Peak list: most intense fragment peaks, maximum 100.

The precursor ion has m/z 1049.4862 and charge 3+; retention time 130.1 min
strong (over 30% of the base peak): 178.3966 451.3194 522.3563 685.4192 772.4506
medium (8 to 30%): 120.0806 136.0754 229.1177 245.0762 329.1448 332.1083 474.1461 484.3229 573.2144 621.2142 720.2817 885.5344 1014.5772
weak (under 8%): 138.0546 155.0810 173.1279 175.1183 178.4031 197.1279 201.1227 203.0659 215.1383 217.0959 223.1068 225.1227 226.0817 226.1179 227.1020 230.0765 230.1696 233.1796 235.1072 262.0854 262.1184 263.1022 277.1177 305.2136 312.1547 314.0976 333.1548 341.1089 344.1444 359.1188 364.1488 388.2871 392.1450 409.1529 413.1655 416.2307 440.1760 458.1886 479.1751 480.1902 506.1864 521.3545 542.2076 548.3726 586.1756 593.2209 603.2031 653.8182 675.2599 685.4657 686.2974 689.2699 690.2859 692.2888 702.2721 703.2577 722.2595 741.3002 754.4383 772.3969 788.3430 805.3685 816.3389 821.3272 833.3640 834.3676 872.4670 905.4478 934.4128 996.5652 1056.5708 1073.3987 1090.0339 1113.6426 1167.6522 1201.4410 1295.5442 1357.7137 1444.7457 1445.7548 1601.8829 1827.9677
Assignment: FDENDVITC(+57.02)FANFESDEVELSYAK(+304.21) - 0.99
Elemental formula: C133[13C]7H205N29[15N]2O49S
Monoisotopic mass: 3145.4399 Da
Precursor mass error: -1.0 ppm
Protein match: Heterogeneous nuclear ribonucleoprotein U (HNRNPU, Q00839)
Protein positions: 400-423
Neutral mass: 3145.437 Da
Stretches of unproven order: F1-D2, C9-E14, D16-E17
Fragment matches: y(1) +K(+304.21) (451.3194); y(2) +A (522.3563); y(3) +Y (685.4192); y(4) +S (772.4506); y(5) +L (885.5344); y(6) +E (1014.5772); y(7) +V (1113.6426); y(9) +DE (1357.7137); y(10) +S (1444.7457); b(2) +FD (263.1022); b(3) +E (392.1450); b(4) +N (506.1864); b(5) +D (621.2142); b(6) +V (720.2817); b(7) +I (833.3640); b(8) +T (934.4128); y(4)-H2O (754.4383); y(6)-H2O (996.5652); b(5)-H2O (603.2031); b(6)-H2O (702.2721); b(6)-NH3 (703.2577); b(7)-NH3 (816.3389); a(2) (235.1072); a(3) (364.1488); a(5) (593.2209); a(6) (692.2888); a(7) (805.3685); internal-LS-CO (173.1279); internal-IT-H2O (197.1279); internal-LS (201.1227); internal-SD (203.0659); internal-IT (215.1383); internal-EV (229.1177); internal-ND (230.0765); internal-DE (245.0762); internal-TC(+57.02) (262.0854); internal-NF (262.1184); internal-FE (277.1177); internal-ESD-H2O (314.0976); internal-NDV (329.1448); internal-ESD (332.1083); internal-FAN (333.1548); internal-DEN-H2O (341.1089); internal-DEV (344.1444); internal-DEN (359.1188); internal-TC(+57.02)F (409.1529); internal-ENDV (458.1886); internal-DEND (474.1461); internal-FESD (479.1751); internal-TC(+57.02)FA (480.1902); imm F (120.0806); imm Y (136.0754); tag ion (305.2136); b(7) 13C (834.3676); y(10) 13C (1445.7548)

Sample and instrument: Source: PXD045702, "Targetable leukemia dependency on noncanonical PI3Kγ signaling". Material from Homo sapiens was analysed. Sample details: extract: phosphopeptide enrichment (Fe-NTA). Proteins were cut into peptides with trypsin. The instrument in this experiment was Orbitrap Fusion Lumos; ions were fragmented by HCD.